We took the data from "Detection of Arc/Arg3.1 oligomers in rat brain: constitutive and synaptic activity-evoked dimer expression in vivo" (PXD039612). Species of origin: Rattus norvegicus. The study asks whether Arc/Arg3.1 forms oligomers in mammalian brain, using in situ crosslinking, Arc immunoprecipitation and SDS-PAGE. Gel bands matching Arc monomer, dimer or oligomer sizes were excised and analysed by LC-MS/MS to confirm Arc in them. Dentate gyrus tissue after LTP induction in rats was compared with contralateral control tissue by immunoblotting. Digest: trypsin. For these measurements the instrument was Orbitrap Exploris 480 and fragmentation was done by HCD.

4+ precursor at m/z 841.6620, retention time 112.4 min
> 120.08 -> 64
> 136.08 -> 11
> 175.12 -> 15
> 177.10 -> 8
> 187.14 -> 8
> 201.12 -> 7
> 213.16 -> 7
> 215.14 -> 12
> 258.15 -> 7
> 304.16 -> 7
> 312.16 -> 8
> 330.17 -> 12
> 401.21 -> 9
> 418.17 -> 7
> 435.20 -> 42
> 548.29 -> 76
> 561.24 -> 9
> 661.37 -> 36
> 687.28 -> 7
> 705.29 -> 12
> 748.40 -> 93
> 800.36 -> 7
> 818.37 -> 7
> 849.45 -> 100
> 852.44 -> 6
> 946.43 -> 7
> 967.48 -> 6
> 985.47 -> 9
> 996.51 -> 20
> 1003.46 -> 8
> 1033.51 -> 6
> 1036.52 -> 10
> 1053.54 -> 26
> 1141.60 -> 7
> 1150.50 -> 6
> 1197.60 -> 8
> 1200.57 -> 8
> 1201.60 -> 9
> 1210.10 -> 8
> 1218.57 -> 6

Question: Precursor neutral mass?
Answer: Take the m/z, subtract 1.00728, multiply what remains by 4, and you get 3362.619 Da.

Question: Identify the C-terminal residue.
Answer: Arginine, i.e. R.

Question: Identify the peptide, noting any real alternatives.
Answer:
- LTDAC(+57.02)SGLQGFLIFHSFGGGTGSGFTSLLMER, 0.99

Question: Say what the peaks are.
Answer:
ion	m/z
immonium F	120.08
y1	175.12
a2	187.14
internal-SL	201.12
b2	215.14
internal-SGL	258.15
y2	304.16
b3-18	312.16
b3	330.17
b4	401.21
y3-17	418.17
y3	435.20
y4	548.29
b5	561.24
y5	661.37
b7-18	687.28
b7	705.29
y6	748.40
b8-18	800.36
b8	818.37
y7	849.45
b9	946.43
b18-18^2	967.48
y19-18^2	985.47
y8	996.51
b10	1003.46
b20^2	1033.51
y9-17	1036.52
y9	1053.54
b11	1150.50
y11	1197.60

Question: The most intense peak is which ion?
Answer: Assignment for m/z 849.45: y7, i.e. the last 7 residues (TSLLMER), charge 1+.

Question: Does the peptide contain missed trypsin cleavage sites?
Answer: None were missed.

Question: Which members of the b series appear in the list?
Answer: b2, b3, b4, b5, b7, b8, b9, b10, b11 and b20.